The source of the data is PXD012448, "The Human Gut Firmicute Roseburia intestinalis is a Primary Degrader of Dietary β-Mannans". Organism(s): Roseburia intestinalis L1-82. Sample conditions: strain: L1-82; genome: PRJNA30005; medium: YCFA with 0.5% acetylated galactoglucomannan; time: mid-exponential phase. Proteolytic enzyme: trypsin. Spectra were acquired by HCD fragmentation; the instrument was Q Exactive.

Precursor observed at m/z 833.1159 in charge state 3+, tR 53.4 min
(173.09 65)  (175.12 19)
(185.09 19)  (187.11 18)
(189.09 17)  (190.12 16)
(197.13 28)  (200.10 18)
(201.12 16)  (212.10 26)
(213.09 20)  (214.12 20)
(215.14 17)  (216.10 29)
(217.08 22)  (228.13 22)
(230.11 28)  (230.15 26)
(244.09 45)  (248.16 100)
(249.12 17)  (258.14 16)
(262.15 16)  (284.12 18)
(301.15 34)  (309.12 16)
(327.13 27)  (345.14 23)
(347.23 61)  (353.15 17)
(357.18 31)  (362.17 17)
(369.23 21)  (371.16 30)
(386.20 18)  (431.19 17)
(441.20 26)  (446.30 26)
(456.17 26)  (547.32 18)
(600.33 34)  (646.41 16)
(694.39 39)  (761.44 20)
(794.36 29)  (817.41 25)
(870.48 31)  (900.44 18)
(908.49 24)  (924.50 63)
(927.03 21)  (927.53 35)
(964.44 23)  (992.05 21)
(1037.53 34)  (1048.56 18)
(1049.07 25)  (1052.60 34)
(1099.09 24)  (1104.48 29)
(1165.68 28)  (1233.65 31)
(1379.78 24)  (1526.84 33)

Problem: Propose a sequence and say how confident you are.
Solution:
1. TAQTNELNVFDVLKYDTVVVTK (prob. 0.99)

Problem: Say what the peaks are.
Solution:
248.16,y2
173.09,b2
924.50,y8
347.23,y3
927.53,y16^2 isotope
301.15,b3
1052.60,y9
1526.84,y13
357.18,int NEL
870.48,y15^2
1165.68,y10
327.13,int TNE-18
230.15,y2-18
446.30,y4
1049.07,y18^2 isotope
1099.09,y19^2
1379.78,y12
345.14,int TNE
927.03,y16^2
761.44,y7
1048.56,y18^2
284.12,b3-17
215.14,y4-17^2
362.17,int VFD
646.41,y6

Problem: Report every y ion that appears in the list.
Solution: y2, y3, y4, y6, y7, y8, y9, y10, y12, y13, y15, y16, y18 and y19.